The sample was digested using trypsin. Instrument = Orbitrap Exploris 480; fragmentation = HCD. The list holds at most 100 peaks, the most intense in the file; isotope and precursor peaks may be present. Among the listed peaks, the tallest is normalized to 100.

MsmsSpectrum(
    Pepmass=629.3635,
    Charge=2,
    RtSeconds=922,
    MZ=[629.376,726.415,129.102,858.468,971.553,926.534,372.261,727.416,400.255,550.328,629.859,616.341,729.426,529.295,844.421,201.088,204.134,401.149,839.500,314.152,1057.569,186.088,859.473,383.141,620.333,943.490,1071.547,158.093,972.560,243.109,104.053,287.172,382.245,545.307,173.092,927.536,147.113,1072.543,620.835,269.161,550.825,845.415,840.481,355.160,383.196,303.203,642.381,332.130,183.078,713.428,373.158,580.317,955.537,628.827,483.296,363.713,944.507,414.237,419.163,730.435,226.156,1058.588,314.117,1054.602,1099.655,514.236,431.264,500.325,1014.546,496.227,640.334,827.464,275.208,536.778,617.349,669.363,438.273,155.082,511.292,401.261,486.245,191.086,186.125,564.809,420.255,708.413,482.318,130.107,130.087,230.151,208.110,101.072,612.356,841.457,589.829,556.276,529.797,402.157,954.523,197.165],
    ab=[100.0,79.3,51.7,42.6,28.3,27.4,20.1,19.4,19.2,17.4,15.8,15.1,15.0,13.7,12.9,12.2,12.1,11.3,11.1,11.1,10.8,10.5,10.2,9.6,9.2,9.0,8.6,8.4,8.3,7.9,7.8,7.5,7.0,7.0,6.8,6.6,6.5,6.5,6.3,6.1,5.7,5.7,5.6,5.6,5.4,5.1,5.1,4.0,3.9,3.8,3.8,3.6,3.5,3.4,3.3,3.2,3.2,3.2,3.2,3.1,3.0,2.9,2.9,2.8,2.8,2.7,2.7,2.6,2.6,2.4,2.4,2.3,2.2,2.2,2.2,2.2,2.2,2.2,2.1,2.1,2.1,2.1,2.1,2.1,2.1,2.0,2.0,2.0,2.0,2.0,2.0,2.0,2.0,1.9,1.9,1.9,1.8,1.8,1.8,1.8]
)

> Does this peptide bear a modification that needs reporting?
No modifications to list.

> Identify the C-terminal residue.
Lysine, symbol K.

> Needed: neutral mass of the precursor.
1256.712 Da [(m/z − 1.00728) × 2].

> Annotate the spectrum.
147.113,y1
204.134,y2
303.203,y3
431.264,y4
545.307,y5
616.341,y6
729.426,y7
858.468,y8
971.553,y9
1099.655,y10
550.328,y10²⁺
287.172,b3
400.255,b4
529.295,b5
642.381,b6
713.428,b7
827.464,b8
414.237,b8²⁺
955.537,b9
1054.602,b10
129.102,y1-H2O
130.087,y1-NH3
186.125,y2-H2O
841.457,y8-NH3
954.523,y9-NH3
269.161,b3-H2O
382.245,b4-H2O
511.292,b5-H2O
101.072,imm Q
130.107,y1-H2O M+1
401.261,b4 M+1
550.825,y10²⁺ M+1
617.349,y6 M+1
730.435,y7 M+1
859.473,y8 M+1
972.560,y9 M+1

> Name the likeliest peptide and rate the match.
GTKIEIANQVGK - high, 99%
Likely co-fragmented peptide: EAMSLPEQPKK, charge 2, m/z 629.33; its peaks: b2 201.088, y2 275.208, b3 332.130, y3 372.261, b4 419.163, y6 726.415, y7 839.500, y8 926.534, y9 1057.569